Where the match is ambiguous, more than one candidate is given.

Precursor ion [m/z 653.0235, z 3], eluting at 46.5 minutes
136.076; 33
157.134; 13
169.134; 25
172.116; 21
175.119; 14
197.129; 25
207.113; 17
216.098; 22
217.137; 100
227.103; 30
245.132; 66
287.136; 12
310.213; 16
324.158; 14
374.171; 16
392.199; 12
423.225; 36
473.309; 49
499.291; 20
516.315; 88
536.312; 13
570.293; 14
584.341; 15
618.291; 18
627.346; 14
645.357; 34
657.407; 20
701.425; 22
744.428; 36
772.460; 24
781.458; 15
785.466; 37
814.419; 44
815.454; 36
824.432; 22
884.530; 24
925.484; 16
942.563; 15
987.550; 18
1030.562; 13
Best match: MIFPEPVISQAVEPK(+43.01)TK
ID confidence: 80%
Competing matches: MIFPEPVISQAVEPKTK(+43.01) (10%)
Same sequence; the site is what is uncertain.
From protein: Elongation factor G (fusA, A0A0J5VT33)
Protein positions: 407-423
Measured neutral mass: 1956.049 Da
Fragment ions, taking the likeliest candidate: [(169.134, "int(PV-CO)"), (197.129, "int(PV)"), (216.098, "int(SQ)"), (217.137, "a2"), (227.103, "int(PE)"), (245.132, "b2"), (287.136, "int(SQA)"), (310.213, "int(PVI)"), (324.158, "int(PEP)"), (374.171, "int(FPE)"), (392.199, "b3"), (423.225, "int(PEPV)"), (499.291, "y4-NH3"), (516.315, "y4"), (536.312, "int(PEPVI)"), (618.291, "b5"), (627.346, "y5-H2O"), (645.357, "y5"), (744.428, "y6"), (814.419, "b7"), (815.454, "y7"), (1030.562, "y9")]

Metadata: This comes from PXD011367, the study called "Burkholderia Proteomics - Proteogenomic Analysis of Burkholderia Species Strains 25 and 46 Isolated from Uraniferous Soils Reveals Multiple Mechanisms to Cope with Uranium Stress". The sample is from Burkholderia sp. H5.7(2011). Conditions of this sample: strain: SRS-46; genome: SAMN08567954; material: cells; treatment: untreated (no uranium); dose: 0 µM uranium; time: 1 day; medium: 4 M medium with 0.04% yeast extract. The peptides come from proteins digested with trypsin. Acquired on Q Exactive.